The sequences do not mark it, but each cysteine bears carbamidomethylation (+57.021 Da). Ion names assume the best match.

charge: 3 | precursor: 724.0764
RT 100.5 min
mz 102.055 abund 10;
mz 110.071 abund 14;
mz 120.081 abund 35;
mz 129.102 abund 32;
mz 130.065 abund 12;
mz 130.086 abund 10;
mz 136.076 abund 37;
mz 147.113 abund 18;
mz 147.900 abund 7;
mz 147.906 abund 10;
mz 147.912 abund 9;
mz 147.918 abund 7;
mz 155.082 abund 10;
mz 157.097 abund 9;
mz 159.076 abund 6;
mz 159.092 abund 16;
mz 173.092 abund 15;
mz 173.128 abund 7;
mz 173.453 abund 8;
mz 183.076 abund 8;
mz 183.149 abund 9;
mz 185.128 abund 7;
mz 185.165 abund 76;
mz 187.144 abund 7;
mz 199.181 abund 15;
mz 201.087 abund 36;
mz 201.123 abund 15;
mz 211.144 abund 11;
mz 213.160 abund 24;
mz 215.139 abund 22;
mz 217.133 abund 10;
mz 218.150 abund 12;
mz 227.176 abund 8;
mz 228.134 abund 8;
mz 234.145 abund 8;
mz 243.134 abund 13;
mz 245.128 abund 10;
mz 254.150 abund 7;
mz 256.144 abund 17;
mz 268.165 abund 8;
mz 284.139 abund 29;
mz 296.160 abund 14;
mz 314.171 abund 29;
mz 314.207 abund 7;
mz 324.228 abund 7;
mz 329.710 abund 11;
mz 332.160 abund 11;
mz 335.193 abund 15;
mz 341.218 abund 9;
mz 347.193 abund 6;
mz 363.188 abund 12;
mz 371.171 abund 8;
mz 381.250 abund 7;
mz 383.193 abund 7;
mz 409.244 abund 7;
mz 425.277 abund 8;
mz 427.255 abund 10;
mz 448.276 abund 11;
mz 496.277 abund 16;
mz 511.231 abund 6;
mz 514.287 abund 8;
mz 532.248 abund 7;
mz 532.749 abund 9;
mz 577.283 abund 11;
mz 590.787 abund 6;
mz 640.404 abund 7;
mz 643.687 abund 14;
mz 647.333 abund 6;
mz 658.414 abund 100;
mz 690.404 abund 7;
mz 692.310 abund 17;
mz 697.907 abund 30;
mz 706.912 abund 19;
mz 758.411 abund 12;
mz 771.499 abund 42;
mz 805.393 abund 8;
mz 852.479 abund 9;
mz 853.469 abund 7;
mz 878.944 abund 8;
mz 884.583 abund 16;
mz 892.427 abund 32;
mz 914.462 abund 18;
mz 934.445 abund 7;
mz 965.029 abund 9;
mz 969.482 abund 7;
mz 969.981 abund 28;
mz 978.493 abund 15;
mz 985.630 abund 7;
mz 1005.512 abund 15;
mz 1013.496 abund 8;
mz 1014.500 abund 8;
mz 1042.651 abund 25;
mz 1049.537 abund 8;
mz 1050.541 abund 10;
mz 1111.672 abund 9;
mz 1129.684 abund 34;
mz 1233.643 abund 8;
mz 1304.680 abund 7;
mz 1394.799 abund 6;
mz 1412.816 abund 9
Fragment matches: {"147.113": "y1", "234.145": "y2", "335.193": "y3", "448.276": "y4", "658.414": "y6", "329.710": "y6++", "771.499": "y7", "884.583": "y8", "985.630": "y9", "1042.651": "y10", "1129.684": "y11", "1412.816": "y13", "706.912": "y13++", "201.087": "b2", "314.171": "b3", "427.255": "b4", "514.287": "b5", "758.411": "b7", "129.102": "y1-H2O", "130.086": "y1-NH3", "640.404": "y6-H2O", "1111.672": "y11-H2O", "1394.799": "y13-H2O", "697.907": "y13-H2O++", "183.076": "b2-H2O", "296.160": "b3-H2O", "409.244": "b4-H2O", "496.277": "b5-H2O", "102.055": "a1", "173.092": "a2", "159.076": "int. GT", "173.128": "int. LS-CO", "183.149": "int. IP-CO", "185.128": "int. AL", "187.144": "int. TI-CO", "199.181": "int. LL-CO", "201.123": "int. LS", "211.144": "int. IP", "215.139": "int. TI", "217.133": "int. PF-CO", "227.176": "int. LL", "245.128": "int. PF", "256.144": "int. PW-CO", "284.139": "int. PW", "314.207": "int. LLS", "324.228": "int. IIP", "332.160": "int. SPF", "371.171": "int. PWS", "425.277": "int. TIIP", "120.081": "F immonium"}
Shortlist:
1) EALLSPFPWSGTIIPLLTSK [firm, 99%]
Mods: none
Formula: C104H164N22O28
Monoisotopic mass: 2169.2085 Da
Mass error: -0.5 ppm
Intensity explained: 57%
Bond coverage: 15 of 19
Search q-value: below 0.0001
Taxon: Sulfurospirillum multivorans
Neutral mass: 2169.207 Da
Order not shown by the fragments: E1-A2, P6-F7, P8-W9, P15-L16
Another precursor seems to contribute: LVQAEVSHANILSIDTEEAK, 3+, precursor 723.05. Ions: b2 213.160, y2 218.150, b3 341.218, y3 347.193, y5 577.283, y6 692.310, y7 805.393, y8 892.427, y9 1005.512, b10 1049.537

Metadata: Species in the dataset: Sulfurospirillum multivorans and Sulfurospirillum cavolei NBRC 109482. Sample conditions: material: cells; extract: crude extract, short SDS gel cleanup. Enzyme used for proteolysis: trypsin. Note that the data were acquired on Orbitrap Fusion with HCD fragmentation.